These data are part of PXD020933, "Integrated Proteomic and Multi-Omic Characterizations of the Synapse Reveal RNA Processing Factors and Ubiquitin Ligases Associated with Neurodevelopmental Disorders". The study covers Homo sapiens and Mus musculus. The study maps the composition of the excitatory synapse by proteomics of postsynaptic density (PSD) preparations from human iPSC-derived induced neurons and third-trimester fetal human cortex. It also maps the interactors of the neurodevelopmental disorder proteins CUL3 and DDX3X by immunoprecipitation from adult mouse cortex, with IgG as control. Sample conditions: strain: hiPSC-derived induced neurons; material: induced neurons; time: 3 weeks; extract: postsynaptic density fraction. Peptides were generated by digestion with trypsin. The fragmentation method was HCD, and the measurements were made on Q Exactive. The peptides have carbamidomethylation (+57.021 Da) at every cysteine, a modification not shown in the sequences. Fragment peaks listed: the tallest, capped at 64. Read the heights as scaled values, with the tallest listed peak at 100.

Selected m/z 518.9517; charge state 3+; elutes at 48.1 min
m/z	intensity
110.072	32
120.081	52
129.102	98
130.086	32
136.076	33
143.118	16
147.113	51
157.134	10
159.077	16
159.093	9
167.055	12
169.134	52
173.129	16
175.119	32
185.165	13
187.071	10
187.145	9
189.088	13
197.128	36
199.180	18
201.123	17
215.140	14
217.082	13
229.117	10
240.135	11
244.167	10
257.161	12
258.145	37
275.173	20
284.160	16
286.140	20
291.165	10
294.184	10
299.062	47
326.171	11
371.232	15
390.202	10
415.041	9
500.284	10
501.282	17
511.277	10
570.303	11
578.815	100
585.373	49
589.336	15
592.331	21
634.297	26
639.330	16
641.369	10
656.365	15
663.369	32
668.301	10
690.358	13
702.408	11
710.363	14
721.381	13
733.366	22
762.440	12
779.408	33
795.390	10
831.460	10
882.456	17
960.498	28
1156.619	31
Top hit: IN[Deamidated]GIPVEELAKDQK, near certain
Mods: deamidation on N2; Chemical formula: C68H115N17O24; Intensity explained: 39%; Measured neutral mass: 1553.833 Da; Stretches of unproven order: P5-V6, A10-K11
Annotation: y1-H2O 129.102, y1-NH3 130.086, y1 147.113, a2 201.123, b2 229.117, y2-H2O 257.161, a3 258.145, y2 275.173, b3 286.140, internal-PVE 326.171, y3 390.202, y4-H2O 500.284, y10-NH3^2+ 570.303, y10^2+ 578.815, y5 589.336, y6 702.408, y13^2+ 721.381, y7 831.460, y8 960.498, y10 1156.619